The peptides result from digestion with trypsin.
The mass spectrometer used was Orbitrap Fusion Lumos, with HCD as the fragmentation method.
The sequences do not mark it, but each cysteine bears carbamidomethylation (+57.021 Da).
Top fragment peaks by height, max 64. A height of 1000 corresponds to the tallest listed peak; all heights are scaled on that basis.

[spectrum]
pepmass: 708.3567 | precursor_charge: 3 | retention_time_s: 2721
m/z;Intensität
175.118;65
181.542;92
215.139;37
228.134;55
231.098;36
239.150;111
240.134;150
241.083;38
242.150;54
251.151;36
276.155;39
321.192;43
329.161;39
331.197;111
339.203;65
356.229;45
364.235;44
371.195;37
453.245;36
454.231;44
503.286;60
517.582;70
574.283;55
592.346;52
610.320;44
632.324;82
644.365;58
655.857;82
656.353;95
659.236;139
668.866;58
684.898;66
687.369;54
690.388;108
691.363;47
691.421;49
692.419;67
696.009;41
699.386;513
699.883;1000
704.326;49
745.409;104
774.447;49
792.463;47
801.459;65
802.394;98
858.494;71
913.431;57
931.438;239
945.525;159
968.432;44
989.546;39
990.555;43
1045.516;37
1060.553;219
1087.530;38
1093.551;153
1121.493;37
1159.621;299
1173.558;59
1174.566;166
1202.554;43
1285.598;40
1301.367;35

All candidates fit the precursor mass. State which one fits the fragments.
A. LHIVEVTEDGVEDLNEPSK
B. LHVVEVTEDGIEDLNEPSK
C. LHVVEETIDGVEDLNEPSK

A
Matching the b and y ions to the spectrum gives 13 for A, 7 for B and 9 for C.

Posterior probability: 0.99
Assigned peaks:
y_3+: 331.197
y_5+: 574.283
y_6+: 687.369
y_7+: 802.394
y_8+: 931.438
y_10+: 1087.530
y_11+: 1202.554
b_2+: 251.151
b_3+: 364.235
b_5+: 592.346
b_6+: 691.421
b_7+: 792.463
b_10+: 1093.551
y_8-H2O+: 913.431
b_7-H2O+: 774.447